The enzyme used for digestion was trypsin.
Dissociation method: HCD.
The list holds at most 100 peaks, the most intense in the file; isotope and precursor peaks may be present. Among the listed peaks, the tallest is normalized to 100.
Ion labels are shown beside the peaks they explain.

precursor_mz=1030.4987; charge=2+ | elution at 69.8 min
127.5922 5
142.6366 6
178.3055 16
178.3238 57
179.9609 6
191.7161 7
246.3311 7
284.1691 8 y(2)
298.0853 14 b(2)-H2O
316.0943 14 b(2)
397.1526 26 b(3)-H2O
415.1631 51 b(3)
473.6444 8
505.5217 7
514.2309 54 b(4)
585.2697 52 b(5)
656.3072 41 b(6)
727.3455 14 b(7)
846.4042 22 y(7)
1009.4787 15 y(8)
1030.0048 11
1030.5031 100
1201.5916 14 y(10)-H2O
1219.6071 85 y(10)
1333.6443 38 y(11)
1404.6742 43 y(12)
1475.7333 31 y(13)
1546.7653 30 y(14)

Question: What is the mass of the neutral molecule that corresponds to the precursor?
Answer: It comes to 2058.983 Da, via (m/z − 1.00728) × 2.

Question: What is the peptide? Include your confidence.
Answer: C(nem)SVVAAANPIYGQYDVHK
Est. probability: 0.99
Alternative assignments: none

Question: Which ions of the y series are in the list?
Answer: y2, y7, y8, y10, y11, y12, y13 and y14.